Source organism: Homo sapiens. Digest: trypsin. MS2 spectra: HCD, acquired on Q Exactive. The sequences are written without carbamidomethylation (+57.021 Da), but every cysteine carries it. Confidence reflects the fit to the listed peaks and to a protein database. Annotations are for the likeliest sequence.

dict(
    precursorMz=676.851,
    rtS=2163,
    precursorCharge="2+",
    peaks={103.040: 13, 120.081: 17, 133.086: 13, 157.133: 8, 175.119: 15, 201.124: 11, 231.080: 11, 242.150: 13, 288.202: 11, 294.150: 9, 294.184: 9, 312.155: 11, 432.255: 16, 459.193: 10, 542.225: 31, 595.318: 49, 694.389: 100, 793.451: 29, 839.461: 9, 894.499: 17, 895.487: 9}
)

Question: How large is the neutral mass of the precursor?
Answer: 1351.687 Da; that is (m/z − 1.00728) times 2.

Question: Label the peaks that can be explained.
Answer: y1+ 175.119, internal TV 201.124, b3-H2O+ 294.150, b3+ 312.155, y4+ 432.255, b4+ 459.193, b5-H2O+ 542.225, y5+ 595.318, y6+ 694.389, y7+ 793.451, y8+ 894.499

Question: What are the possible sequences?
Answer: {"[Gln->pyro-Glu]-QTVM[Oxidation]TVVYGVTR": "firm, 99%"}